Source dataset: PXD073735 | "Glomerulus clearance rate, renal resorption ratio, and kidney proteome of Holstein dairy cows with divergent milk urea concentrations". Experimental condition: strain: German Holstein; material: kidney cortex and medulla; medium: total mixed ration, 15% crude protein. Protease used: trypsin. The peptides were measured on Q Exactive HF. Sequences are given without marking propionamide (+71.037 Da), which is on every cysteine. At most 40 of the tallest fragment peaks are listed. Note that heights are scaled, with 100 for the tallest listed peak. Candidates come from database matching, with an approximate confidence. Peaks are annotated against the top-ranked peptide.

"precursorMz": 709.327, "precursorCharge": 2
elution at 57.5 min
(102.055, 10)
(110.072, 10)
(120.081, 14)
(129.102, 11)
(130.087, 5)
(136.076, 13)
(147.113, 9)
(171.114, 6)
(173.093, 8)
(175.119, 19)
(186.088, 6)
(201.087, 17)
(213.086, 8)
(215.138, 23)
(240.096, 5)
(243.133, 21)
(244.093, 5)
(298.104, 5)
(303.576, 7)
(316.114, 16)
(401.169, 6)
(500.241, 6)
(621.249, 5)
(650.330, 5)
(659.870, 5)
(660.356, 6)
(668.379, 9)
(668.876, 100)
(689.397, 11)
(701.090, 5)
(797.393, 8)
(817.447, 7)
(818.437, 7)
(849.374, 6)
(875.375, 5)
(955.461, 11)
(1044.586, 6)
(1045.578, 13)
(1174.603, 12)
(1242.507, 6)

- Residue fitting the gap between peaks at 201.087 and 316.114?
  The interval measures 115.027 and matches aspartate (D), residue mass 115.027.

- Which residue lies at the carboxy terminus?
  Arginine, i.e. R.

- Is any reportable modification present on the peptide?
  No modification to report.

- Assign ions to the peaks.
  y1 +R 175.119; y5 650.330; y6 +F 797.393; y8 +GT 955.461; b2 +AE 201.087; b3 +D 316.114; b6 +FGT 621.249; b3-H2O 298.104; a2 173.093; imm. E 102.055; imm. F 120.081

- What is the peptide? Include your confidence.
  {"AEDFGTFTCSIR": "99%"}

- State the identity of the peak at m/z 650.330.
  The peak at m/z 650.330 is assigned to y5, which represents the last 5 residues (TCSIR), charge 1+.

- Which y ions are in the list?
  y1, y5, y6 and y8.

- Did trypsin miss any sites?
  No missed cleavages.

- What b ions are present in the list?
  b2, b3 and b6.